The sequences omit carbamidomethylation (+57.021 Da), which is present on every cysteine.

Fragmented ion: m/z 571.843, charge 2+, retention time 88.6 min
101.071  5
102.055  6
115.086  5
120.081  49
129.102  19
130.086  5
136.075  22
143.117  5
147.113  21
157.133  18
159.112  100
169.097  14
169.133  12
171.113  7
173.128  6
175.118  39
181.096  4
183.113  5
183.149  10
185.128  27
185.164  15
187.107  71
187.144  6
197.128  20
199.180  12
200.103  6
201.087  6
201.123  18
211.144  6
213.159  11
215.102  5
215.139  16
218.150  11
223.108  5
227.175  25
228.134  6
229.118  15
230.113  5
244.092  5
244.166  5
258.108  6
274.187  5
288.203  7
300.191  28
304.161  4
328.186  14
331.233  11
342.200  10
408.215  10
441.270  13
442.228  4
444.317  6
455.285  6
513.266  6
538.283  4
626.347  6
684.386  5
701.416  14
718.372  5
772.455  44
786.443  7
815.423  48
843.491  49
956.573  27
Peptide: SVLAAQELLAK
Confidence: 99%
Runners-up: none close
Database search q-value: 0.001; Observed mass: 1141.671 Da; Stretches of unproven order: S1-V2, Q6-E7
Explained peaks: {"Q immonium": 101.071, "E immonium": 102.055, "y1-H2O": 129.102, "y1-NH3": 130.086, "y1": 147.113, "LA-CO internal": 157.133, "a2": 159.112, "b2-H2O": 169.097, "LA internal": 185.128, "VL-CO internal": 185.164, "b2": 187.107, "LL-CO internal": 199.180, "AQ internal": 200.103, "y2-NH3": 201.123, "VL internal": 213.159, "y2": 218.150, "LL internal": 227.175, "QE-CO internal": 230.113, "QE internal": 258.108, "b3": 300.191, "y3": 331.233, "AQEL internal": 442.228, "y4": 444.317, "y6-NH3": 684.386, "y6": 701.416, "y7": 772.455, "y8": 843.491, "y9": 956.573}

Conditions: The peptides result from digestion with trypsin. The mass spectrometer used for acquisition was Q Exactive HF.